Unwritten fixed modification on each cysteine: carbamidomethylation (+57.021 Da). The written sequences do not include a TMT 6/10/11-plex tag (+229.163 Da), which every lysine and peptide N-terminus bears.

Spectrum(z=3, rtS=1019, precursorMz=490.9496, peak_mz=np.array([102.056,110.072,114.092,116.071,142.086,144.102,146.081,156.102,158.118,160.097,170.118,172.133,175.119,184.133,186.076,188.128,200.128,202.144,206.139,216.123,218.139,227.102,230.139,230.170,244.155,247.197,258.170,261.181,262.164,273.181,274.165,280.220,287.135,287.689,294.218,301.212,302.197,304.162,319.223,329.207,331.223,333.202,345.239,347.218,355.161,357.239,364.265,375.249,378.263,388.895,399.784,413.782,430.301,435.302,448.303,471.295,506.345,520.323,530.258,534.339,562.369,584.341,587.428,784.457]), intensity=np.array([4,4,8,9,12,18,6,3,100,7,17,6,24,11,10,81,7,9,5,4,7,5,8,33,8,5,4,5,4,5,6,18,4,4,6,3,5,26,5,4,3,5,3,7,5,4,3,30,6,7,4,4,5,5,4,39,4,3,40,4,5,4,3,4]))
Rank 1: KPAADPEER
Confidence in the match: confident
Calculated mass: 1469.8244 Da | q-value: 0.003 | Protein: Zinc finger CCCH domain-containing protein 8 (Zc3h8, Q9JJ48) | Organism: Mus musculus | Order not fixed by the main ion series: P2-A3, P6-E7
Assignments: {"y4": 530.258, "b5²⁺": 471.295, "intact tag": 230.170, "y2": 304.162, "y1": 175.119, "b1²⁺": 294.218, "b3²⁺": 378.263, "int PAAD": 355.161, "b4²⁺": 413.782, "immonium E": 102.056, "b7²⁺": 584.341, "y2-NH3": 287.135, "b1": 587.428}

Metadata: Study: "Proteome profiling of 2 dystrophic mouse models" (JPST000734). The biological material was derived from Mus musculus. Recorded for this sample: strain: C57BL/6 background; material: tibialis anterior muscle; health: mixed: healthy and Duchenne muscular dystrophy models; time: 16 weeks of age; multiplexed genotypes: wild type, mdx, mdx52 (3 mice each); fraction: IEF fraction 70. Proteolysis was carried out with trypsin. Recorded with HCD fragmentation (instrument: Q Exactive).